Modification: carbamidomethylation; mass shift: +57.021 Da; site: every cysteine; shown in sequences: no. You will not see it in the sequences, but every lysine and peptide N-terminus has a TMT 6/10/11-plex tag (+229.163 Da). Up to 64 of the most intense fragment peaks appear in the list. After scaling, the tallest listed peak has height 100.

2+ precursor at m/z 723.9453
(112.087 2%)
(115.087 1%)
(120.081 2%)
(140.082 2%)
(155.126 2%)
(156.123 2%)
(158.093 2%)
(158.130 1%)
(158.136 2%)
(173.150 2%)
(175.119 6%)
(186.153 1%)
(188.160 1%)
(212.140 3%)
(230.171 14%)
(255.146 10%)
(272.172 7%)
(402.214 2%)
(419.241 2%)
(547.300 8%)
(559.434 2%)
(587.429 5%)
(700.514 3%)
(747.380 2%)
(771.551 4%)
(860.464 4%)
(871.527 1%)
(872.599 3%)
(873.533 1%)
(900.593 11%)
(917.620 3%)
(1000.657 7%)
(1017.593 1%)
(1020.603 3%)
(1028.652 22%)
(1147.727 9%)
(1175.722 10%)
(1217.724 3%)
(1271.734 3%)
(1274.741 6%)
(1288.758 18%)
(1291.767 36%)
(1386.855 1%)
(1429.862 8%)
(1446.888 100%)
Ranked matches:
#1 KLAEQFPR, probability 99%
Modifications: only the fixed ones; Matched intensity: 70%; Protein: Transcription factor BTF3 homolog 4 (BTF3L4, Q96K17); Position in protein: 115-122; Organism: Homo sapiens
Peak identities:
(112.087 2%) "R-NH3 immonium"
(115.087 1%) "unknown"
(120.081 2%) "F immonium"
(140.082 2%) "unknown"
(155.126 2%) "unknown"
(156.123 2%) "unknown"
(158.093 2%) "y1-NH3"
(158.130 1%) "unknown"
(158.136 2%) "unknown"
(173.150 2%) "unknown"
(175.119 6%) "y1"
(186.153 1%) "unknown"
(188.160 1%) "unknown"
(212.140 3%) "unknown"
(230.171 14%) "tag ion"
(255.146 10%) "y2-NH3"
(272.172 7%) "y2"
(402.214 2%) "y3-NH3"
(419.241 2%) "y3"
(547.300 8%) "y4"
(559.434 2%) "a1"
(587.429 5%) "b1"
(700.514 3%) "b2"
(747.380 2%) "y6"
(771.551 4%) "b3"
(860.464 4%) "y7"
(871.527 1%) "unknown"
(872.599 3%) "a4"
(873.533 1%) "unknown"
(900.593 11%) "b4"
(917.620 3%) "unknown"
(1000.657 7%) "a5"
(1017.593 1%) "unknown"
(1020.603 3%) "unknown"
(1028.652 22%) "b5"
(1147.727 9%) "a6"
(1175.722 10%) "b6"
(1217.724 3%) "unknown"
(1271.734 3%) "unknown"
(1274.741 6%) "unknown"
(1288.758 18%) "unknown"
(1291.767 36%) "unknown"
(1386.855 1%) "unknown"
(1429.862 8%) "unknown"
(1446.888 100%) "precursor"

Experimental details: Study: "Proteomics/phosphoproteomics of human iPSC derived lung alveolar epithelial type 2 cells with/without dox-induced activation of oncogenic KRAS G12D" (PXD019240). Origin (species): Homo sapiens. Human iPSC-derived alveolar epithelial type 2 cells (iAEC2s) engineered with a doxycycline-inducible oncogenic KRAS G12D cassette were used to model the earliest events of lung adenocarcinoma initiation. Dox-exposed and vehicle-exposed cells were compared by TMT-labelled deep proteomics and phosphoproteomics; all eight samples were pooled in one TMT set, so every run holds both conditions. The sample: strain: iPSC line with NKX2-1 GFP and SFTPC tdTomato reporters; material: iPSC-derived alveolar epithelial type 2 cells; genotype: doxycycline-inducible KRAS G12D in AAVS1; extract: whole proteome; tmt mix: doxycycline vs vehicle. The peptides come from proteins digested with trypsin. Run on Q Exactive HF-X. The software merged each recognised isotope cluster into one peak at charge 1.